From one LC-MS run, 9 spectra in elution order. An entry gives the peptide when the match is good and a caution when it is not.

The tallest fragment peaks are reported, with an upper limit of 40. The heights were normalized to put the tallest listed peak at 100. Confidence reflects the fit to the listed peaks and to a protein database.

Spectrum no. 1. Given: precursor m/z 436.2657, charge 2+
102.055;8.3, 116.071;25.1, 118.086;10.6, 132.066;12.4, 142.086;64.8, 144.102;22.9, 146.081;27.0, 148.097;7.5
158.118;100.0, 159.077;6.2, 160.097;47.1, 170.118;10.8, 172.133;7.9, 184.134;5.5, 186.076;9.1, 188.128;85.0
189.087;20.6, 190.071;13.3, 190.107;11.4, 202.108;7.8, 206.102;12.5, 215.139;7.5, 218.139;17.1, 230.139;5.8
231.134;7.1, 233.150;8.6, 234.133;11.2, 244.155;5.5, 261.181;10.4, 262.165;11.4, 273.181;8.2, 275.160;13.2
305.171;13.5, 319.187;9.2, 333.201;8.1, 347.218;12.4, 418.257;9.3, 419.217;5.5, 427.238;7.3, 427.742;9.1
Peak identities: no assignments
Candidate: none found
Neutral mass: 870.517 Da

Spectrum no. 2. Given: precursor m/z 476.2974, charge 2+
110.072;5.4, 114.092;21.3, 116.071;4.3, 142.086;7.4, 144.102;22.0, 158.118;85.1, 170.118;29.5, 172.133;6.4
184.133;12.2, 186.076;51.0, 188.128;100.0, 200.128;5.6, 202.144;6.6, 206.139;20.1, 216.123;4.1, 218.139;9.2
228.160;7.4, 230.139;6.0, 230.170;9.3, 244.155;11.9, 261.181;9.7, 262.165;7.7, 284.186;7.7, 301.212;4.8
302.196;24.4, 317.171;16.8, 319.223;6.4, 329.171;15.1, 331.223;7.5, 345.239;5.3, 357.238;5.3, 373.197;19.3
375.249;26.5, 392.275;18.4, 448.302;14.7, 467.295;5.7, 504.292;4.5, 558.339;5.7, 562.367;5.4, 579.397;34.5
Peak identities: no assignments
Candidate: no confident match
Neutral mass: 950.580 Da

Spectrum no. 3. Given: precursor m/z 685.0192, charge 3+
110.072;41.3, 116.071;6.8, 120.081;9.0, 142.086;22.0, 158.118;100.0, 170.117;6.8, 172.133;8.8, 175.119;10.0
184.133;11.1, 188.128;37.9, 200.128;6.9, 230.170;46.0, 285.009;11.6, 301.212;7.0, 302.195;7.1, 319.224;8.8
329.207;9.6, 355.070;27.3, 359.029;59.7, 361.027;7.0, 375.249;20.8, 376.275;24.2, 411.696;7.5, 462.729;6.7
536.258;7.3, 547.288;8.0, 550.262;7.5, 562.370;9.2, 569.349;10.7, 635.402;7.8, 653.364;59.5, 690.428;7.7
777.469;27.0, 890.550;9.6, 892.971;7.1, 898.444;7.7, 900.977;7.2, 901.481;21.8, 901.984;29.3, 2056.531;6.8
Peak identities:
y1: 376.275
y4: 690.428
y5: 777.469
y6: 890.550
b3: 547.288
imm. H: 110.072
cleaved tag: 230.170
Candidate: [TMT6plex]-TTDQM[Oxidation]GM[Oxidation]HISSQVK[TMT6plex]
Reliability: moderate
Neutral mass: 2052.036 Da

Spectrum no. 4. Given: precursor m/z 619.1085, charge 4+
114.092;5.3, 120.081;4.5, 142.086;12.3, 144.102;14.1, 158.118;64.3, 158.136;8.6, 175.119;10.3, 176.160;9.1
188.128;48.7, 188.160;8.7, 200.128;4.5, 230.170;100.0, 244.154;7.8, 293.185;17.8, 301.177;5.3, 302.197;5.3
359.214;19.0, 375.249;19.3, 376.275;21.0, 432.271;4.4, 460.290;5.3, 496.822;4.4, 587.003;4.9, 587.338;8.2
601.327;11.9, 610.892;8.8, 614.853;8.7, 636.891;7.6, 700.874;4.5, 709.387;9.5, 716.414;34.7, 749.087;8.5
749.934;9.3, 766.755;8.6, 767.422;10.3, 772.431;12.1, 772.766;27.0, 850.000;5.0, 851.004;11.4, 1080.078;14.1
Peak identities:
y1: 376.275
y4: 716.414
y7²⁺: 636.891
y9²⁺: 749.934
b1: 359.214
b7²⁺: 601.327
b9²⁺: 700.874
y3-H2O²⁺: 301.177
p-NH3⁴⁺: 614.853
cleaved tag: 230.170
Candidate: [TMT6plex]-ESGDK[TMT6plex]PEAQK[TMT6plex]PNEK[TMT6plex]
Reliability: strong
Modifications: a TMT 6/10/11-plex tag on the N-terminus, a TMT 6/10/11-plex tag on K5, a TMT 6/10/11-plex tag on K10 and a TMT 6/10/11-plex tag on K14; Cleavages seen: 6 of 13; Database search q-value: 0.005; Neutral mass: 2472.405 Da

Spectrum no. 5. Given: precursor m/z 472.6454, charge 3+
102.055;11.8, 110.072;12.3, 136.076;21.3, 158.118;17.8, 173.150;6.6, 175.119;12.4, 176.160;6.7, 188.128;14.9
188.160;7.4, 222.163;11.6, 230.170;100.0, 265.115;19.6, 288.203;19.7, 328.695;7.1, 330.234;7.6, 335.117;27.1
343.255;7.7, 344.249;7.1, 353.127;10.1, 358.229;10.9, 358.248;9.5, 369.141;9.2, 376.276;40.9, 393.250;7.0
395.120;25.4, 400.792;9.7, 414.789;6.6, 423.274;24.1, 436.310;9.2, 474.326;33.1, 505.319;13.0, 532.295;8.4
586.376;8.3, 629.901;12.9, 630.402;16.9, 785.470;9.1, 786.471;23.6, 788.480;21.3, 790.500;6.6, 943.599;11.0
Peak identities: no assignments
Candidate: not identified
Neutral mass: 1414.914 Da

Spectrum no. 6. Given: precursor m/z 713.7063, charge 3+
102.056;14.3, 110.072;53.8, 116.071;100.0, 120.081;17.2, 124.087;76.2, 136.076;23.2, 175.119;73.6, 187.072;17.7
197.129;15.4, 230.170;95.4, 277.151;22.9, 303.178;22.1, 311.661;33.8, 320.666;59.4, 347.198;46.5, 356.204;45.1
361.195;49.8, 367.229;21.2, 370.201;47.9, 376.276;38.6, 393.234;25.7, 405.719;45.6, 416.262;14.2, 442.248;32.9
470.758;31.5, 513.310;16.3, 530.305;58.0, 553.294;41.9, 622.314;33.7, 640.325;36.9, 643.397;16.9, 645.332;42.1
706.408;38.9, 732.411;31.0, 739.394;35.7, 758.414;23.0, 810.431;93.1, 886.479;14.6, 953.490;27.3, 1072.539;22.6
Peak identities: no assignments
Candidate: unassigned
Neutral mass: 2138.097 Da

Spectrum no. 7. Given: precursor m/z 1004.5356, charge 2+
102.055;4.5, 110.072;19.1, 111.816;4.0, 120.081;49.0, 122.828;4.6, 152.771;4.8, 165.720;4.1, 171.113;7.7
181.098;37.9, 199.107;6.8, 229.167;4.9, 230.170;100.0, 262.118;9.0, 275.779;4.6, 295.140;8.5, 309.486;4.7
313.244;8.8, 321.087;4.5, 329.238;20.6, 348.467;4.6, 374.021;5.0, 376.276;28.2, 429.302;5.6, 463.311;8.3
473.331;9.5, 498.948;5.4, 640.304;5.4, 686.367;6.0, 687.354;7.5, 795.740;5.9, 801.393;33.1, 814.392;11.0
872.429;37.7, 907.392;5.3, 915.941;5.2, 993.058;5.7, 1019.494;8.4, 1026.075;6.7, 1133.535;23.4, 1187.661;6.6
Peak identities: no assignments
Candidate: unidentified
Neutral mass: 2007.057 Da

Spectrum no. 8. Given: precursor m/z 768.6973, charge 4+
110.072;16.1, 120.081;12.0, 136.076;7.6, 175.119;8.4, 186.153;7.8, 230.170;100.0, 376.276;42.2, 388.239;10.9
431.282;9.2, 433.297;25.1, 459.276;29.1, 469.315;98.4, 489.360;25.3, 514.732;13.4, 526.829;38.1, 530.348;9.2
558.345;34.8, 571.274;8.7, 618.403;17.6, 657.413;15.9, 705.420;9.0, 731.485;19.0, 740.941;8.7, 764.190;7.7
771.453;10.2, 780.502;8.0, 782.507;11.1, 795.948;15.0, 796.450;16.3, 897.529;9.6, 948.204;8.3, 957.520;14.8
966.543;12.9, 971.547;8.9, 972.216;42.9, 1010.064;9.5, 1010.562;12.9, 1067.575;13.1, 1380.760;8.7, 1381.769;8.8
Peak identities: no assignments
Candidate: unidentified
Neutral mass: 3070.760 Da

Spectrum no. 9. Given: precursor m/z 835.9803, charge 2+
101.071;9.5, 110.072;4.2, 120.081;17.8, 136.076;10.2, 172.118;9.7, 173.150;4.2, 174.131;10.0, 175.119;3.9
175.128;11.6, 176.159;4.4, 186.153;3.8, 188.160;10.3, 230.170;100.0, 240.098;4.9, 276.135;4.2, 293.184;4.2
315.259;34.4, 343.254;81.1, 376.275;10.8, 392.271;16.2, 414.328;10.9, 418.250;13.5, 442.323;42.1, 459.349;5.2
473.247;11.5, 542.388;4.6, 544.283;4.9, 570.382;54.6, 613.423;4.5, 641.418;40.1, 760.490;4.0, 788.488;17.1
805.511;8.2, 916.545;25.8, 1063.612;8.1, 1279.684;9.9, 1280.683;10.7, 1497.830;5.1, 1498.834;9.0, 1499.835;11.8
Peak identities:
y1: 376.275
b1: 343.254
b2: 442.323
b3: 570.382
b4: 641.418
b5: 788.488
b6: 916.545
a1: 315.259
a2: 414.328
a3: 542.388
a4: 613.423
a5: 760.490
int. FQ: 276.135
imm. Q: 101.071
imm. F: 120.081
imm. Y: 136.076
cleaved tag: 230.170
Candidate: [TMT6plex]-LVQAFQYTDK[TMT6plex]
Reliability: strong
Modifications: a TMT 6/10/11-plex tag on the N-terminus and a TMT 6/10/11-plex tag on K10; Cleavages seen: 7 of 9; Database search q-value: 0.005; Neutral mass: 1669.946 Da

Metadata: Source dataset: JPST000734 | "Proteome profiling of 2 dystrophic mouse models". The sample comes from Mus musculus. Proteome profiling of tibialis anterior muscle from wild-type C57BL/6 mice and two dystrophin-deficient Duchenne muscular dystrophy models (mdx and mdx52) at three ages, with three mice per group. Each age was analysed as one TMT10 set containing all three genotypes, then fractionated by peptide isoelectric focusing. The sample: strain: C57BL/6 background; material: tibialis anterior muscle; health: mixed: healthy and Duchenne muscular dystrophy models; multiplexed genotypes: wild type, mdx, mdx52 (3 mice each); fraction: IEF fraction 72. For digestion, trypsin was used. Spectra were acquired by HCD fragmentation; the instrument was Q Exactive.